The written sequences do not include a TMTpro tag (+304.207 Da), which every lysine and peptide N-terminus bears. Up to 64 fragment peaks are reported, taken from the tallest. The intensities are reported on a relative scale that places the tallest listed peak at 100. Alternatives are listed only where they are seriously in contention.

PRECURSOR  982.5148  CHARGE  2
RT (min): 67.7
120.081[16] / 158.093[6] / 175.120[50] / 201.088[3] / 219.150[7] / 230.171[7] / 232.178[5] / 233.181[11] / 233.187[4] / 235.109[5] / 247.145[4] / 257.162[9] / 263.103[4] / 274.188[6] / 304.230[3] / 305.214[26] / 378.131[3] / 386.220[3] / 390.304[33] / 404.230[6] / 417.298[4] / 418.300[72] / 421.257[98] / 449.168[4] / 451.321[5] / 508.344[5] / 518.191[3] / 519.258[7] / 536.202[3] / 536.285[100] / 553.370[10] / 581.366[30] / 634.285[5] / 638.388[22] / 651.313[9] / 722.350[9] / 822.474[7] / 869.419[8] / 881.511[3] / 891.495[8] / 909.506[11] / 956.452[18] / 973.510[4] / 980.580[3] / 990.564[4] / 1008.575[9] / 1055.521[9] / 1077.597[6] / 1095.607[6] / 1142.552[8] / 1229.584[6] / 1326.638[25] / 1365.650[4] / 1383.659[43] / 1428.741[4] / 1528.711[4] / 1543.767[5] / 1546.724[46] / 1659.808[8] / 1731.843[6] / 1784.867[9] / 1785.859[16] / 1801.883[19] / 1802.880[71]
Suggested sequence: LYGPSSVSFADDFVR [secure]
PTMs: only the fixed ones
Explained intensity: 81%
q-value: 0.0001
From protein: Serpin H1 (Serpinh1, P19324)
Residues: 133-147
Species: Mus musculus
Measured neutral mass: 1963.015 Da
Residues whose order the peaks leave open: none
Fragment assignments: y1 (175.120), y2 (274.188), y3 (421.257), y4 (536.285), y5 (651.313), y6 (722.350), y7 (869.419), y8 (956.452), y9 (1055.521), y10 (1142.552), y11 (1229.584), y12 (1326.638), y13 (1383.659), y14 (1546.724), b1 (418.300), b2 (581.366), b3 (638.388), b5 (822.474), b6 (909.506), b7 (1008.575), b8 (1095.607), b11 (1428.741), b12 (1543.767), y1-NH3 (158.093), y2-NH3 (257.162), y3-NH3 (404.230), y4-NH3 (519.258), y5-NH3 (634.285), y13-H2O (1365.650), y14-H2O (1528.711), b6-H2O (891.495), b7-H2O (990.564), b8-H2O (1077.597), a1 (390.304), a2 (553.370), a6 (881.511), a7 (980.580), precursor-H2O^2 (973.510), int(FV-CO) (219.150), int(SF) (235.109), int(FV) (247.145), int(DF) (263.103), int(DDF) (378.131), int(FADD) (449.168), imm F (120.081), intact tag (305.214)

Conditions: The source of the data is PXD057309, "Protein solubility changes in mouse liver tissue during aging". The biological source of the sample is Mus musculus. Recorded for this sample: run type: fraction series; material: liver; fraction: 48. Enzyme: trypsin. Instrument: Orbitrap Exploris 480, HCD.